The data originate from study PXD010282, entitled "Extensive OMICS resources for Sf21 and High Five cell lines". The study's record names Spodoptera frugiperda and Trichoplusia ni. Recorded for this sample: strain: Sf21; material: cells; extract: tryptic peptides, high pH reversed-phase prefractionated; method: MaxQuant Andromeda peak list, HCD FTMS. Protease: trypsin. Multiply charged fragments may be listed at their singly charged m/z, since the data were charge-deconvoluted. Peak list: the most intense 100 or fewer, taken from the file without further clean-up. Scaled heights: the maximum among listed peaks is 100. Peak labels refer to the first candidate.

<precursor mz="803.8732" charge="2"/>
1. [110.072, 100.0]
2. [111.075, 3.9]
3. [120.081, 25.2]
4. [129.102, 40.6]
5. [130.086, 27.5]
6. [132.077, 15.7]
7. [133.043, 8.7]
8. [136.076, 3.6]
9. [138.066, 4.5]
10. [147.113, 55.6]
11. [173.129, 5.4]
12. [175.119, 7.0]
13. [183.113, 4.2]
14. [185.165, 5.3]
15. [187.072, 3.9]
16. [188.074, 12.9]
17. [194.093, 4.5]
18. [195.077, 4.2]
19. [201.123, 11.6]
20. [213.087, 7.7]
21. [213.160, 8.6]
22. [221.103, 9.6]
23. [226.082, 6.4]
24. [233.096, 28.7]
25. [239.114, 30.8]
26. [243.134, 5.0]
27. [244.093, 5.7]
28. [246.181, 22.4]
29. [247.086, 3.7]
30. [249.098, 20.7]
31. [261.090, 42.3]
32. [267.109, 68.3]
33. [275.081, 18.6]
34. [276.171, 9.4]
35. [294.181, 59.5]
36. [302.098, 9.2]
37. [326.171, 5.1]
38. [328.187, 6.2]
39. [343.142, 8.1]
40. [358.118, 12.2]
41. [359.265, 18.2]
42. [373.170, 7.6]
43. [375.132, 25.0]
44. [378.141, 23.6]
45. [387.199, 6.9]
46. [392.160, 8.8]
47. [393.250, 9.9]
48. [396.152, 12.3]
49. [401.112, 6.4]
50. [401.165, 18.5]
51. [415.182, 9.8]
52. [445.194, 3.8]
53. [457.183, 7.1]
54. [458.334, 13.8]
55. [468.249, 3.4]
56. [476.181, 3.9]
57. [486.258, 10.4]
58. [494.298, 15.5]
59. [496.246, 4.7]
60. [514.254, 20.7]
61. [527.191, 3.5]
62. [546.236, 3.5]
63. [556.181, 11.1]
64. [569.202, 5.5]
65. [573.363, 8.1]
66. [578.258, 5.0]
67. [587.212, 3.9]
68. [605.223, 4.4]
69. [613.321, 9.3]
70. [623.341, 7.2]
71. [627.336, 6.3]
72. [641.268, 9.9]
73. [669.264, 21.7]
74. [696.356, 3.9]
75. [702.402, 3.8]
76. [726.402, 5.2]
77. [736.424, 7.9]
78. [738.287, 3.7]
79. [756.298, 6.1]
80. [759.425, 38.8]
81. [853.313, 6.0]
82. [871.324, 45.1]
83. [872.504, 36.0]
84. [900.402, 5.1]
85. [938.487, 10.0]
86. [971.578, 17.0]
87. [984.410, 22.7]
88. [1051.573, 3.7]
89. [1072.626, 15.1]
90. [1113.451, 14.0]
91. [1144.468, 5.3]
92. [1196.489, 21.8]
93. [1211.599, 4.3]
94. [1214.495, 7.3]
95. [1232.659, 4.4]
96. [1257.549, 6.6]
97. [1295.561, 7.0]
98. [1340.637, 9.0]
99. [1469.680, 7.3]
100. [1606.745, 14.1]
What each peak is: 147.113 [y(1) +K], 294.181 [y(2) +F], 393.250 [y(3) +V], 494.298 [y(4) +T], 623.341 [y(5) +E], 736.424 [y(6) +I], 938.487 [y(8) +SD], 1051.573 [y(9) +I], 1211.599 [y(10) +C(+57.02)], 1340.637 [y(11) +E], 1469.680 [y(12) +E], 267.109 [b(2) +HE], 396.152 [b(3) +E], 556.181 [b(4) +C(+57.02)], 669.264 [b(5) +I], 756.298 [b(6) +S], 871.324 [b(7) +D], 984.410 [b(8) +I], 1113.451 [b(9) +E], 1214.495 [b(10) +T], 129.102 [y(1)-H2O], 130.086 [y(1)-NH3], 276.171 [y(2)-H2O], 249.098 [b(2)-H2O], 378.141 [b(3)-H2O], 738.287 [b(6)-H2O], 853.313 [b(7)-H2O], 1196.489 [b(10)-H2O], 1295.561 [b(11)-H2O], 239.114 [a(2)], 641.268 [a(5)], 1606.745 [precursor], 173.129 [int IS-CO], 183.113 [int IS-H2O], 201.123 [int IS], 243.134 [int IE], 445.194 [int SDIE], 476.181 [int C(+57.02)ISD], 110.072 [imm H], 120.081 [imm F], 133.043 [imm C(cam)], 111.075 [imm H 13C]
Peptide call: HEEC(+57.02)ISDIETVFK [99%]
Chemical formula: C69H107N17O25S
Matched intensity: 56%
Backbone bonds with an ion: 12 of 12
Precursor neutral mass: 1605.732 Da
Stretches of unproven order: none